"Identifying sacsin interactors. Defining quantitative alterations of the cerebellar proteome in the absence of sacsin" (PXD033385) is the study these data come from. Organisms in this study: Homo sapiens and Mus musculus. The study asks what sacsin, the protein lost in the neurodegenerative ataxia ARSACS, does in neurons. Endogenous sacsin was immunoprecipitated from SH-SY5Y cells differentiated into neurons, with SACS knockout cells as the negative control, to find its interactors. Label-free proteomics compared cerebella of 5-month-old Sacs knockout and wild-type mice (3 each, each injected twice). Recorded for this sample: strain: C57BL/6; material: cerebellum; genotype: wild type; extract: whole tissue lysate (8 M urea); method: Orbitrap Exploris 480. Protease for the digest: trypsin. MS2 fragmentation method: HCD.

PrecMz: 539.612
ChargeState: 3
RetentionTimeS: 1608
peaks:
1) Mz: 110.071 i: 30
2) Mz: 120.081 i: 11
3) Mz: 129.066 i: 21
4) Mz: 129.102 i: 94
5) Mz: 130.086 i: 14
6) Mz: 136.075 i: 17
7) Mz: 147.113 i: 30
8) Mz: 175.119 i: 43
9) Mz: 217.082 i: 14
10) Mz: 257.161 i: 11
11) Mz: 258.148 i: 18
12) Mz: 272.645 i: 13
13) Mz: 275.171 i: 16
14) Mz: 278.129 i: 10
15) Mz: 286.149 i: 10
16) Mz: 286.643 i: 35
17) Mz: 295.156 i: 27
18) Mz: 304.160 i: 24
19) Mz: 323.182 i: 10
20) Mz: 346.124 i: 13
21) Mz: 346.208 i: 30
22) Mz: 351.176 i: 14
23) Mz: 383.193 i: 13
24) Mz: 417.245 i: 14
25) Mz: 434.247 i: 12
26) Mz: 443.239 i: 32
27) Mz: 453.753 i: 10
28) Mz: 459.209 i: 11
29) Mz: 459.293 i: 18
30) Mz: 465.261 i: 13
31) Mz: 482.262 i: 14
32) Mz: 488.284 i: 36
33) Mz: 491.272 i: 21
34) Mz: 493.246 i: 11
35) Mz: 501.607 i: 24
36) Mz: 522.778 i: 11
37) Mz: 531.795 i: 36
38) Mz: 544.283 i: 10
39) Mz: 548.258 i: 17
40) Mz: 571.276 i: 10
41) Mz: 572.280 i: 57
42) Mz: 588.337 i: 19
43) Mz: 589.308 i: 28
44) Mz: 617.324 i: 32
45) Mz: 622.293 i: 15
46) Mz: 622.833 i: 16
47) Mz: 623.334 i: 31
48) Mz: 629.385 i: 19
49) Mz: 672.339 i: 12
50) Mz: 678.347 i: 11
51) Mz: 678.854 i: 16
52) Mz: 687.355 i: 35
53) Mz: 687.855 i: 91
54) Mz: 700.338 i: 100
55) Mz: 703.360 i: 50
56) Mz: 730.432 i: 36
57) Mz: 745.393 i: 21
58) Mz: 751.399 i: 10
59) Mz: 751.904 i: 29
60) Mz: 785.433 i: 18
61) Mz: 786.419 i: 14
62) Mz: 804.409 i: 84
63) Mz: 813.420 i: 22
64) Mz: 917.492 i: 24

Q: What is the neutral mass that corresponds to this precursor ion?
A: From (m/z − 1.00728) × 3 we get 1615.814 Da.

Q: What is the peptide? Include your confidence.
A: TRANEQLTDELAQK
Match confidence: high

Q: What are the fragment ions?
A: 700.338 = b6; 129.102 = y1-H2O; 804.409 = y7; 572.280 = b5; 703.360 = y6; 286.643 = b5²⁺; 443.239 = b4; 346.208 = y3; 147.113 = y1; 917.492 = y8; 813.420 = b7; 588.337 = y5; 459.293 = y4; 275.171 = y2; 130.086 = y1-NH3; 346.124 = int. TDE; 672.339 = a6; 459.209 = int. LTDE; 257.161 = y2-H2O; 278.129 = b5-NH3²⁺; 544.283 = a5